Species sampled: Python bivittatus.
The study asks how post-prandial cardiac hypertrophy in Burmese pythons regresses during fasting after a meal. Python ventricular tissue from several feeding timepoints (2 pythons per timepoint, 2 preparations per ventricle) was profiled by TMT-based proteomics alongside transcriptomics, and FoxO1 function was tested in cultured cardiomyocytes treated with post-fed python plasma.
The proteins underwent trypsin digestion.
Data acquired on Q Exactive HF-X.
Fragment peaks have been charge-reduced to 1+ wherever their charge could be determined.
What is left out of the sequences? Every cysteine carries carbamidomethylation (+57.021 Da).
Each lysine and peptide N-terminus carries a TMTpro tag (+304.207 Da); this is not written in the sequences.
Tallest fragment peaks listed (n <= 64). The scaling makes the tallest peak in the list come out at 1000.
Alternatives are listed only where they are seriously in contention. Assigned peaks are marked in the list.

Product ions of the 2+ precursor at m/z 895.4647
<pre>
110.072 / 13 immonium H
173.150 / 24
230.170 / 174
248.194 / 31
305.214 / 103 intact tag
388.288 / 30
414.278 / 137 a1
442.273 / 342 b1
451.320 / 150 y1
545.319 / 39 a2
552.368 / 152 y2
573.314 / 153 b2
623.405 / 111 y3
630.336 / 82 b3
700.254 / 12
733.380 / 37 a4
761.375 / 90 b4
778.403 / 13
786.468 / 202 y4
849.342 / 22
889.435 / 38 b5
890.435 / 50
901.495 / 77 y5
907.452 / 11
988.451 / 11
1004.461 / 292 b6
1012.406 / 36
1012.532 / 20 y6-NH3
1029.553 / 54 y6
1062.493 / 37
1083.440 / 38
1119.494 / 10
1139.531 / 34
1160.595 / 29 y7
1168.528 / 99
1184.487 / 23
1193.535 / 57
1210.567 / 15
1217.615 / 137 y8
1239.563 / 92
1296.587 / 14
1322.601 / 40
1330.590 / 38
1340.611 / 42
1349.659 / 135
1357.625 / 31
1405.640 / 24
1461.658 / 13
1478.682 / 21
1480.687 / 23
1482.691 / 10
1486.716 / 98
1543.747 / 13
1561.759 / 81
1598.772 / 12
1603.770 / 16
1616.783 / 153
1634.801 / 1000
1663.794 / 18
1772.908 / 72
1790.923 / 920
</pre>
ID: HMGMQDYATK, high
Modifications: only the fixed ones
Formula: C65[13C]14H126N16[15N]4O22S2
Mass error: +0.0 ppm
Explained intensity: 39%
Bond coverage: 9 of 9
Protein: Isocitrate dehydrogenase [NAD] subunit, mitochondrial (IDH3A, A0A9F3QTZ4)
Protein positions: 317-326
Residues the ladder does not order: none